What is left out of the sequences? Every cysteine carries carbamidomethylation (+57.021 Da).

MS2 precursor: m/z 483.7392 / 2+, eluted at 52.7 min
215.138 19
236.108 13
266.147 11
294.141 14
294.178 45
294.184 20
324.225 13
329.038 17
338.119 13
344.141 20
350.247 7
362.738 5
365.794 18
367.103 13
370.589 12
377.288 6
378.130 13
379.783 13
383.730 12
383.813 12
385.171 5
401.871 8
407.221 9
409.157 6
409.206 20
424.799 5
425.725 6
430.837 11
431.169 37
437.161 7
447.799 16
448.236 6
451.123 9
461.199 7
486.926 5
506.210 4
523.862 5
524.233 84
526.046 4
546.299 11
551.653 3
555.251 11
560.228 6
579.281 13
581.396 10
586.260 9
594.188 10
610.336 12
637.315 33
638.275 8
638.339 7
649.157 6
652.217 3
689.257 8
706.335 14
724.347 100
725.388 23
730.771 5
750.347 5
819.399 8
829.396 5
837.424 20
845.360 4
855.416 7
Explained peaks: y2 +FK at 294.178, y3 +D at 409.206, y4 +D at 524.233, y5 +L at 637.315, y6 +S at 724.347, y7 +I at 837.424, y6-H2O at 706.335, a2 at 215.138, LDD internal at 344.141, DDF internal at 378.130
ID: EISLDDFK
How sure: 99%
Molecular formula: C43H67N9O16
Explained intensity: 41%
Protein match: Thioredoxin-dependent peroxide reductase, mitochondrial (PRDX3, P35705)
Location: 85-92
Organism: Bos taurus
Precursor neutral mass: 965.464 Da
Residues the ladder does not order: F7-K8

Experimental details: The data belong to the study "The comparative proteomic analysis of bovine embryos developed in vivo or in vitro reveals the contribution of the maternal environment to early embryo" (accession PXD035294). Species sampled: Bos taurus. Conditions of this sample: material: pool of 4 embryos; time: 8-12 cell stage. Digest: trypsin. Run on timsTOF.